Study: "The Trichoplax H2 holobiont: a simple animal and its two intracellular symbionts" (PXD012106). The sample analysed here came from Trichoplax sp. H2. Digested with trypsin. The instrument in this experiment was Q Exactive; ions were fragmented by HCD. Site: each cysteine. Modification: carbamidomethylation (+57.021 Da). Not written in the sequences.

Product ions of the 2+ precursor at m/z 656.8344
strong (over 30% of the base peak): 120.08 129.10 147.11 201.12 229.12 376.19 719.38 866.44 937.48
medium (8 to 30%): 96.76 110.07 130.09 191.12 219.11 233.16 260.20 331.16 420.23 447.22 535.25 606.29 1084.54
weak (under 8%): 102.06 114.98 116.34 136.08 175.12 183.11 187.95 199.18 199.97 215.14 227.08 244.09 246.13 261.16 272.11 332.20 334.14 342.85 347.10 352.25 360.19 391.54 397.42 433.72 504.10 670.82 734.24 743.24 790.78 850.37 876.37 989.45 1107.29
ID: DLFAFIADCIK
Reliability: secure
Mods: only the fixed ones
Mass error: +0.7 ppm
Bond coverage: 9 of 10
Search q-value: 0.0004
Measured neutral mass: 1311.654 Da
Stretches of unproven order: D1-L2
Labelled peaks: 120.08 imm. F, 129.10 y1-H2O, 130.09 y1-NH3, 147.11 y1, 191.12 internal FA-CO, 201.12 a2, 219.11 internal FA, 229.12 b2, 233.16 internal LF-CO, 260.20 y2, 261.16 internal LF, 332.20 internal LFA, 347.10 internal ADC, 360.19 y6²⁺, 376.19 b3, 420.23 y3, 433.72 y7²⁺, 447.22 b4, 535.25 y4, 606.29 y5, 719.38 y6, 866.44 y7, 937.48 y8, 1084.54 y9